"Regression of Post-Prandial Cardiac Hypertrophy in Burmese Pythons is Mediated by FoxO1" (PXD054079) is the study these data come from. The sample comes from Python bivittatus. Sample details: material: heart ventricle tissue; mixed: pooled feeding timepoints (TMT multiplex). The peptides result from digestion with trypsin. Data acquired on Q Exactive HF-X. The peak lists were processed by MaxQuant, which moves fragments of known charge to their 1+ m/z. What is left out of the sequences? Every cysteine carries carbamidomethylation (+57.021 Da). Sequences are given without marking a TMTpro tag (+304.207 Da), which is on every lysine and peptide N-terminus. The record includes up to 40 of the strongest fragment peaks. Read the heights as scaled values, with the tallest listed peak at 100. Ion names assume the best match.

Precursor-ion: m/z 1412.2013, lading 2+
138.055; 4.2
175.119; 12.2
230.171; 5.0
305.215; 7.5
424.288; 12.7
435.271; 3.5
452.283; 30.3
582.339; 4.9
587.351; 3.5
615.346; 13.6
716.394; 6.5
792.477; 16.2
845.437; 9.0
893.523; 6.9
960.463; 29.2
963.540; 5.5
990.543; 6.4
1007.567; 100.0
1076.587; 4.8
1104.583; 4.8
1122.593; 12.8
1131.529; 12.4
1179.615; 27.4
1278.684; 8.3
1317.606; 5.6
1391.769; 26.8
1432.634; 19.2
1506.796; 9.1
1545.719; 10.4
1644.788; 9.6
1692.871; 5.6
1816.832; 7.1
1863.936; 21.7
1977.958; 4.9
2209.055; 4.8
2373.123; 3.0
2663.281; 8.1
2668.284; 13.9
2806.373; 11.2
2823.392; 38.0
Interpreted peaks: y1 (175.119), y3 (435.271), y4 (582.339), y6 (792.477), y7 (893.523), y8 (1007.567), y9 (1122.593), y10 (1179.615), y11 (1278.684), y12 (1391.769), y13 (1506.796), y14 (1692.871), y16 (1863.936), y19 (2209.055), b1 (452.283), b2 (615.346), b3 (716.394), b4 (845.437), b5 (960.463), b7 (1131.529), b8 (1317.606), b9 (1432.634), b10 (1545.719), b11 (1644.788), b13 (1816.832), y8-17 (990.543), y9-18 (1104.583), a1 (424.288), a2 (587.351), p (2823.392), cleaved tag (305.215)
Ranking:
1) FYTEDGNWDLVGN[Deamidated]NTPIFFIR | very high, 98%
Formula: C126[13C]7H188N28[15N]2O38; Mass error: +0.1 ppm; Explained intensity: 89%; Neutral mass: 2822.388 Da; Residues the ladder does not order: G6-N7, P16-I17, F19-I20